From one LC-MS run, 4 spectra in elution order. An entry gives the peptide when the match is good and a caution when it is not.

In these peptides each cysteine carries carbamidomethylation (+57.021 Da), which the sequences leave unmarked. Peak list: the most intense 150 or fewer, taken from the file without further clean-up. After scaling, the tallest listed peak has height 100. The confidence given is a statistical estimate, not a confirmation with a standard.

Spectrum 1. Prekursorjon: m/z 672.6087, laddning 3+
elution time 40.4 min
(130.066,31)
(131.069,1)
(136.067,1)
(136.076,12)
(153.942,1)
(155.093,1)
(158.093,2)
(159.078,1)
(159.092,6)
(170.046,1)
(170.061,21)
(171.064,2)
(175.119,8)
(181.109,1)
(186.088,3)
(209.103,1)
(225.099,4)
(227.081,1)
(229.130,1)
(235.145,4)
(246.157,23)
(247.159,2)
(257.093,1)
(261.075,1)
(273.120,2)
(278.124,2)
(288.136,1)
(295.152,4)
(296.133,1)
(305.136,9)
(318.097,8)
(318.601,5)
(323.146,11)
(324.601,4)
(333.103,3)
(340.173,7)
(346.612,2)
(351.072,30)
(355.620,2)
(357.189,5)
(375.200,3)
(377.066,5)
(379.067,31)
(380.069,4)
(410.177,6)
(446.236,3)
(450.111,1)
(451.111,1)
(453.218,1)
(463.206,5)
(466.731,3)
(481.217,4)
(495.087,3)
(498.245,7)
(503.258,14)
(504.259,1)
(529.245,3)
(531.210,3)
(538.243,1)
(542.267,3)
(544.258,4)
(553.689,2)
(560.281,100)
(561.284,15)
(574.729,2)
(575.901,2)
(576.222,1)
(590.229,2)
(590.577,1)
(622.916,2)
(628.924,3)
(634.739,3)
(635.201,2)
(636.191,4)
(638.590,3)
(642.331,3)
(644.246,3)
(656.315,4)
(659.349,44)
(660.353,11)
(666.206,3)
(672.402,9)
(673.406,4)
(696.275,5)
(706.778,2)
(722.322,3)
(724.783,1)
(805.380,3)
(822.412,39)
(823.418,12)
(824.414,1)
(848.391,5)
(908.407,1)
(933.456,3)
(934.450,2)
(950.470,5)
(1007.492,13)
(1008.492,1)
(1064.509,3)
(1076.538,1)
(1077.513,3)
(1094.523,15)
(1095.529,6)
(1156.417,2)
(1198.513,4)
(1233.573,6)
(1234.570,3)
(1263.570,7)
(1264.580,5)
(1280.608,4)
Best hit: not identified
Precursor neutral mass: 2014.804 Da

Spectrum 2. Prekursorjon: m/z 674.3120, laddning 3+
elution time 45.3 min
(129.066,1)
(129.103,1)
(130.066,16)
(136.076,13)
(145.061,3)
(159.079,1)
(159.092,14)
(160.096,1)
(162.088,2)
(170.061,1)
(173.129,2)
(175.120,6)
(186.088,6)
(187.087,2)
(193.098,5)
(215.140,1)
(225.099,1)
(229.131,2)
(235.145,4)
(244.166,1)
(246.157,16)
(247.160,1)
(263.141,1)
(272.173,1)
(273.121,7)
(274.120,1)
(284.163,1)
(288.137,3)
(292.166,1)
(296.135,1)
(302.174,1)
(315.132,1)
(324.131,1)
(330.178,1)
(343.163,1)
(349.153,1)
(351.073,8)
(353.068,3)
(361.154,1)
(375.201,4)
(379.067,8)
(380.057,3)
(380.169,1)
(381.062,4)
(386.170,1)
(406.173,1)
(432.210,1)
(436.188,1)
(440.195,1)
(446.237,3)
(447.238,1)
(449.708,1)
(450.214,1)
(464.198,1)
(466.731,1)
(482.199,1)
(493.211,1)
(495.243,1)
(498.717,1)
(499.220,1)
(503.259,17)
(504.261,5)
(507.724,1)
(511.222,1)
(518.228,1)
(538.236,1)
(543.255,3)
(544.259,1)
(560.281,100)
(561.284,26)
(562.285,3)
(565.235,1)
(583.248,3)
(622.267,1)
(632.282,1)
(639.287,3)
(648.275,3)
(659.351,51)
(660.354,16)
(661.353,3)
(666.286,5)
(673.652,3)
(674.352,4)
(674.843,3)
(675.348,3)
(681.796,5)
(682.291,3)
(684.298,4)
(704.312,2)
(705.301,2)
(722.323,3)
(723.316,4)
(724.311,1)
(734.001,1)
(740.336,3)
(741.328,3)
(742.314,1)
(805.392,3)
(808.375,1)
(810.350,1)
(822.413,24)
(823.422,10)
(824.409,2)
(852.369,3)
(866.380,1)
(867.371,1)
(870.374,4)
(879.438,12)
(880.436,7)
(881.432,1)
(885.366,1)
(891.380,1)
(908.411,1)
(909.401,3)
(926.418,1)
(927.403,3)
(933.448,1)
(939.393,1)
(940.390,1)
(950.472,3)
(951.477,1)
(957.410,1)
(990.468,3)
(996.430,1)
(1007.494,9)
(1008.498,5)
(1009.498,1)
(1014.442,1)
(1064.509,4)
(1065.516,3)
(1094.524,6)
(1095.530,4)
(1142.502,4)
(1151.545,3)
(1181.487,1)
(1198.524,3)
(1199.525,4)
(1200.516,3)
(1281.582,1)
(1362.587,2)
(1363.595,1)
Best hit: no confident match
Precursor neutral mass: 2019.914 Da

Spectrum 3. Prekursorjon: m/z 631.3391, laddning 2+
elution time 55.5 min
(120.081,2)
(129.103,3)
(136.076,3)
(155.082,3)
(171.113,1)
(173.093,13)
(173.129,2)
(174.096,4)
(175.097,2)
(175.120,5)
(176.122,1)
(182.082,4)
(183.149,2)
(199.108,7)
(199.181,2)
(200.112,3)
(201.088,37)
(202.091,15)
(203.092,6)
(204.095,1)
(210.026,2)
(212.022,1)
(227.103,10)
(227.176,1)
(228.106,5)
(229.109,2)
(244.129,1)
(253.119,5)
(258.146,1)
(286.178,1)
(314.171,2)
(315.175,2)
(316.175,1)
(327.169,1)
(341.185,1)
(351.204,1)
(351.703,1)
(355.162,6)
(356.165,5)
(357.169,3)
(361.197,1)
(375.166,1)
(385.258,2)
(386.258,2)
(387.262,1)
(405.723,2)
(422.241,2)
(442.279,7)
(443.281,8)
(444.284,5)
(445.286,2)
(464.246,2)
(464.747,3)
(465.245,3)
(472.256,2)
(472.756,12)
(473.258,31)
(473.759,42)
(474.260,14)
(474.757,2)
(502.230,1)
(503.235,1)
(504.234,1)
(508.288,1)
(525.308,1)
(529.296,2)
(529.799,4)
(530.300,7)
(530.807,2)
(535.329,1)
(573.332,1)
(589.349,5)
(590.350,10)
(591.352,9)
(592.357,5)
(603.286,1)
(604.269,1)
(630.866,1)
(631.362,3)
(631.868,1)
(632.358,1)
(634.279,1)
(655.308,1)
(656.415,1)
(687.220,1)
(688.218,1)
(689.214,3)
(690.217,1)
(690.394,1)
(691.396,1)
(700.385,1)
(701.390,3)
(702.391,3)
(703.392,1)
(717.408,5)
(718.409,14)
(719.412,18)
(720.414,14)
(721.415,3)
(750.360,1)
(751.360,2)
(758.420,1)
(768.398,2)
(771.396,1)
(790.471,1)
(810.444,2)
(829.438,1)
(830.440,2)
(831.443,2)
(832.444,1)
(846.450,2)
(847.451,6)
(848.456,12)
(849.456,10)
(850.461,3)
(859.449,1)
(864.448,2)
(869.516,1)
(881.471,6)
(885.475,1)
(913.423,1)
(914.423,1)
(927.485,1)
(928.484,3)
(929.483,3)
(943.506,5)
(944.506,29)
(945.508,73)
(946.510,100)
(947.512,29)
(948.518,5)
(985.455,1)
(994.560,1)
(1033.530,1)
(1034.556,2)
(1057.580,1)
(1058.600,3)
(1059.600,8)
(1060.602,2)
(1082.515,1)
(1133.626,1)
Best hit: no reliable match
Precursor neutral mass: 1260.664 Da

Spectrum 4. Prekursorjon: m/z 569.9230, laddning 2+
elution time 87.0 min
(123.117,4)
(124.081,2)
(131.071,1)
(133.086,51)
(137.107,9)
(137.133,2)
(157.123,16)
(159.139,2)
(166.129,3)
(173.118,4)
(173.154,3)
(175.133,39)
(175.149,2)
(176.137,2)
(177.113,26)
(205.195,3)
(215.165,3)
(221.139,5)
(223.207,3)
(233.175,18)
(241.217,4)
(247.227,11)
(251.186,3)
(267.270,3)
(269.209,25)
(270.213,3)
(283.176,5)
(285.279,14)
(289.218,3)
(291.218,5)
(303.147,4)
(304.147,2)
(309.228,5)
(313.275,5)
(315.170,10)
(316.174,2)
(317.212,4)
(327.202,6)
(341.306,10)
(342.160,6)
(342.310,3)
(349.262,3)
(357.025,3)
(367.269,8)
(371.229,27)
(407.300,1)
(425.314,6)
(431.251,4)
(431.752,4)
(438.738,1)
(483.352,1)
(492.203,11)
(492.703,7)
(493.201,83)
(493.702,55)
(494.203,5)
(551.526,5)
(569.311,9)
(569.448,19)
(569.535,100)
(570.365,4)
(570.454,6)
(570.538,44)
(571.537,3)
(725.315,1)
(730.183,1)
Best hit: unassigned
Precursor neutral mass: 1137.831 Da

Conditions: In terms of species, the sample is from Mus musculus. Experimental condition: strain: Neuro2A; material: cells; genotype: BioID-EML1 wild type; treatment: biotin; dose: 0.05 mM; extract: streptavidin pull-down of biotinylated proteins. For digestion, trypsin was used. Tandem mass spectra were obtained on Q Exactive by means of HCD fragmentation.